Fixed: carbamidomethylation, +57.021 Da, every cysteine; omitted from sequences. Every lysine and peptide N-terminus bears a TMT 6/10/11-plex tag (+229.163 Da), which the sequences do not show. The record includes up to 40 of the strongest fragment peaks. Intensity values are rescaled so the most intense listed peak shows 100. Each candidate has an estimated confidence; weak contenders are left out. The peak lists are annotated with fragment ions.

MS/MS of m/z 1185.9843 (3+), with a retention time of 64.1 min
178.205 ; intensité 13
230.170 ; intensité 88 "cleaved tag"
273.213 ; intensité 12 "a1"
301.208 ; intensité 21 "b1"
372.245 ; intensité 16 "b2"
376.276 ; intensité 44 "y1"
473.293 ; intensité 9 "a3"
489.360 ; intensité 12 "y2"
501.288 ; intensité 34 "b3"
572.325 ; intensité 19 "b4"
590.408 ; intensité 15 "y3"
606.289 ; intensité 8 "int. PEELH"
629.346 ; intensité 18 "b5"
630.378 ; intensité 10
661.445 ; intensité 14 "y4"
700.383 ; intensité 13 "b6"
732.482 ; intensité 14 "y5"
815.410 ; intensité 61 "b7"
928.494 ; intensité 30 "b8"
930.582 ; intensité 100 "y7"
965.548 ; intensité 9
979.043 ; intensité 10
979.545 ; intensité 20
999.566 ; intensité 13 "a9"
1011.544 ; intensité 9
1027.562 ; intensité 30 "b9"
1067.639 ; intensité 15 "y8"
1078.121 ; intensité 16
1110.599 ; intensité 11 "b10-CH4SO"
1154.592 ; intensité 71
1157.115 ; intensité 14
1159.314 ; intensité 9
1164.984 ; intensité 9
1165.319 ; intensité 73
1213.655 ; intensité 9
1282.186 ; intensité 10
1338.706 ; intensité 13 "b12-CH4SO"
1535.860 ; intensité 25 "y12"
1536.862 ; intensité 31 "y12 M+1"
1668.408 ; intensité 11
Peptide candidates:
* AAEAGADLVM(ox)LDNFKPEELHPTAATLK | confident, 99%
Mods: oxidation on M10
Elemental formula: C150[13C]12H262N35[15N]3O48S
Precursor error: +1.3 ppm
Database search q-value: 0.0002
Protein's organism: Mus musculus
Precursor neutral mass: 3554.931 Da

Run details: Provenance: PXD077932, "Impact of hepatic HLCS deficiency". The origin of the sample is Mus musculus. Liver lysed in 8 M urea/TEAB, digested with LysC and trypsin, TMT 10-plex labelled, basic pH reverse-phase fractionation into 24 fractions, each run 2 h on Easy nLC 1200 with Orbitrap Fusion Lumos, HCD MS2. Sample details: run type: fraction series; material: liver; genotype: Hlcs floxed; time: 24 h fasted; tmt mix: eGFP-injected control and iCre-injected Hlcs liver knockout; fraction: 4. The peptides come from proteins digested with trypsin. The fragmentation method was HCD, and the measurements were made on Orbitrap Fusion Lumos.